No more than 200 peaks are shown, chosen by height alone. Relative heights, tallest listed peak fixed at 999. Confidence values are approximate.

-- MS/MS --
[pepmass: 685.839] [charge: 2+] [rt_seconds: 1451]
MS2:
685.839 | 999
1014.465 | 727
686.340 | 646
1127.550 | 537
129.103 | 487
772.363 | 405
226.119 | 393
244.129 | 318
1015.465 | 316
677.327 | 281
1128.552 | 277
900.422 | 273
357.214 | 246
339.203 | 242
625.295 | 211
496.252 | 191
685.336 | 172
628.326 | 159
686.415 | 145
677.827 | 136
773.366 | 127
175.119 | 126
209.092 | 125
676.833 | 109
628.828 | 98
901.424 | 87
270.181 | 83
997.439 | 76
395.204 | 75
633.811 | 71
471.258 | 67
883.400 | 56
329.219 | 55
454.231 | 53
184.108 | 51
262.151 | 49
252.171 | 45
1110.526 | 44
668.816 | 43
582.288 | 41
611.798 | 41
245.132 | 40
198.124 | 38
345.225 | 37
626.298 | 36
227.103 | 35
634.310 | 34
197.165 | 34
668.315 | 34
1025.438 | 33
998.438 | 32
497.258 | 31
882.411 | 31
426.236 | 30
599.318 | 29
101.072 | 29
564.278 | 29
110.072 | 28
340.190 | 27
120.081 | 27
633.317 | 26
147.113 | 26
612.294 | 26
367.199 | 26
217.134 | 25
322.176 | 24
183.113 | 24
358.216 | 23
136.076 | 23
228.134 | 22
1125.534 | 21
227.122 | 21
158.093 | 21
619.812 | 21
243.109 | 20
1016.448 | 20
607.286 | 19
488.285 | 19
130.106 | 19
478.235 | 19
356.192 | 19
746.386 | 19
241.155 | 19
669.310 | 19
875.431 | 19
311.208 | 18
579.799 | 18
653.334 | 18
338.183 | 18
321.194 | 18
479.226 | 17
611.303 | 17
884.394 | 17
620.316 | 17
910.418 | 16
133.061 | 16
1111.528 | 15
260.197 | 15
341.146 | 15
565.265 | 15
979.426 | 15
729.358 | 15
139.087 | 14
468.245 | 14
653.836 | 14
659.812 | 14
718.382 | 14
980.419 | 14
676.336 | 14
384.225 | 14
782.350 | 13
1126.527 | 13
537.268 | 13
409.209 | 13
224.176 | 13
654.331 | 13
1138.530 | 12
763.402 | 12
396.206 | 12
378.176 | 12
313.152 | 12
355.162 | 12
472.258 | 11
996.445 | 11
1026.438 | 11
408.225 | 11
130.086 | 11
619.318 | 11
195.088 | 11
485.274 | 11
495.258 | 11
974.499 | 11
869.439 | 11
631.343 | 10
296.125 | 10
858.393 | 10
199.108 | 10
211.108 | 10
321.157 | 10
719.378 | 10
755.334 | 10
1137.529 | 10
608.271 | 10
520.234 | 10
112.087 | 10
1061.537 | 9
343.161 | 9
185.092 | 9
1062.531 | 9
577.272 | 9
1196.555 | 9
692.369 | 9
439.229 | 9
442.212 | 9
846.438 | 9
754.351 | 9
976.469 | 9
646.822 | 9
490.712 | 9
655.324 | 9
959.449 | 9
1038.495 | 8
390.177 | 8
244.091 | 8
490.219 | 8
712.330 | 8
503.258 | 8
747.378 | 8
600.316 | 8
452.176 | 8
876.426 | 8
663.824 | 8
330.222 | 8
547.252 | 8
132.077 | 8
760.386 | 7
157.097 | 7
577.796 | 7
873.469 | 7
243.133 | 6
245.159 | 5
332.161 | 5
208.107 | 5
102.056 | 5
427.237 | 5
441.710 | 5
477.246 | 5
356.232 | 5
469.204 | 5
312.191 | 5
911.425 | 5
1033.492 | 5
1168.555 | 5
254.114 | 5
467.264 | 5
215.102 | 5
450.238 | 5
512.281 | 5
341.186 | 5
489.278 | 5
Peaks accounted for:
175.12 y1
338.18 y2
395.20 y3
496.25 y4
625.30 y5
313.15 y5 2+
772.36 y6
900.42 y7
1014.47 y8
1127.55 y9
564.28 y9 2+
628.33 y10 2+
244.13 b2
357.21 b3
471.26 b4
599.32 b5
746.39 b6
875.43 b7
976.47 b8
1033.49 b9
1196.56 b10
158.09 y1-NH3
321.16 y2-NH3
378.18 y3-NH3
478.24 y4-H2O
479.23 y4-NH3
607.29 y5-H2O
608.27 y5-NH3
754.35 y6-H2O
755.33 y6-NH3
882.41 y7-H2O
883.40 y7-NH3
441.71 y7-H2O 2+
997.44 y8-NH3
1110.53 y9-NH3
619.32 y10-H2O 2+
619.81 y10-NH3 2+
226.12 b2-H2O
227.10 b2-NH3
339.20 b3-H2O
340.19 b3-NH3
454.23 b4-NH3
582.29 b5-NH3
729.36 b6-NH3
858.39 b7-NH3
959.45 b8-NH3
329.22 a3
718.38 a6
1168.56 a10
676.83 prec-H2O 2+
677.33 prec-NH3 2+
685.84 prec 2+
228.13 internal LN
243.11 internal NQ
356.19 internal LNQ
356.23 internal KLN
390.18 internal NQF
503.26 internal LNQF
101.07 imm(Q)
102.06 imm(E)
112.09 imm(R-NH3)
120.08 imm(F)
136.08 imm(Y)
227.12 b2-H2O isotope
245.13 b2 isotope
330.22 a3 isotope
358.22 b3 isotope
396.21 y3 isotope
472.26 b4 isotope
497.26 y4 isotope
600.32 b5 isotope
620.32 y10-NH3 2+ isotope
626.30 y5 isotope
628.83 y10 2+ isotope
677.83 prec-NH3 2+ isotope
686.34 prec 2+ isotope
719.38 a6 isotope
747.38 b6 isotope
773.37 y6 isotope
876.43 b7 isotope
884.39 y7-NH3 isotope
901.42 y7 isotope
998.44 y8-NH3 isotope
1015.47 y8 isotope
1111.53 y9-NH3 isotope
1128.55 y9 isotope
Shortlist:
  DKLNQFETGYR, probability 0.99
Mods: none; Chemical formula: C60H91N17O20; Explained intensity: 75%; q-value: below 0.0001; Taxon: Photorhabdus laumondii; Neutral mass: 1369.663 Da

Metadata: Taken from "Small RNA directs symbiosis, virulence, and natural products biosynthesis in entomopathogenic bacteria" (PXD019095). Species of origin: Photorhabdus laumondii. The digest was prepared with trypsin. Instrument of acquisition: Q Exactive.